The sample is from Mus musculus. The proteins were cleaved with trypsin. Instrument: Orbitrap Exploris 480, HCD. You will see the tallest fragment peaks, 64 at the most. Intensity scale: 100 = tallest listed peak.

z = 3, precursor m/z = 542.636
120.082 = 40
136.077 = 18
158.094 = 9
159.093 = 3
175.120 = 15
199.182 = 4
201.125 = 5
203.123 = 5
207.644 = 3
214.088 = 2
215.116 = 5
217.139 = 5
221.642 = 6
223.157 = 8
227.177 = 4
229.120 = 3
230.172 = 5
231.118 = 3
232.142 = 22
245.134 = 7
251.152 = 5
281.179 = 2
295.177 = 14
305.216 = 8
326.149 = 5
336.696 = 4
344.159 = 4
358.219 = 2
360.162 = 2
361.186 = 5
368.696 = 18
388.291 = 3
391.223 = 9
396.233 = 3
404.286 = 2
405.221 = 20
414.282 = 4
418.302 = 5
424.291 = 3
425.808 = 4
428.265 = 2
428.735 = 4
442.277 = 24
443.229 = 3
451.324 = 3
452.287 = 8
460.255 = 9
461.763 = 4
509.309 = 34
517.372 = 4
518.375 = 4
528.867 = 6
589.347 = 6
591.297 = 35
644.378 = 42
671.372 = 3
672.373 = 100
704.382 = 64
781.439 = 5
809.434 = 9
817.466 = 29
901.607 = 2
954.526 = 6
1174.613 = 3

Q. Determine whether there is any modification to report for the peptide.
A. Yes - a TMTpro tag on the N-terminus.

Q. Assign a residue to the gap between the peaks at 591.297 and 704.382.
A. The two peaks differ by 113.085; this matches leucine or isoleucine (L/I), residue mass 113.084.

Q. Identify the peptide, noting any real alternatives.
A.
1) [TMTpro]-FGYHIIMVEGR | confident, 99%

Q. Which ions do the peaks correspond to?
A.
  672.373 b3
  704.382 y6
  644.378 a3
  120.082 immonium F
  591.297 y5
  509.309 b2
  817.466 y7
  232.142 y2
  405.221 b4²⁺
  136.077 immonium Y
  175.120 y1
  460.255 y4
  809.434 b4
  158.094 y1-NH3
  305.216 cleaved tag
  452.287 b1
  223.157 int HI-CO
  245.134 int IM
  954.526 y8
  215.116 y2-NH3
  201.125 int VE-CO
  217.139 int IM-CO
  781.439 a4
  203.123 int MV-CO
  361.186 y3
  251.152 int HI
  461.763 b5²⁺
  344.159 y3-NH3
  227.177 int II
  199.182 int II-CO
  231.118 int MV
  443.229 y4-NH3
  1174.613 y10
  229.120 int VE
  424.291 a1
  358.219 int IIM
  360.162 int MVE

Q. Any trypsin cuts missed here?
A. Zero missed sites.

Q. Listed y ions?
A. y1, y2, y3, y4, y5, y6, y7, y8 and y10.

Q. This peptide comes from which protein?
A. Peptidyl-prolyl cis-trans isomerase NIMA-interacting 4 (Pin4, Q9CWW6), residues 120 to 130.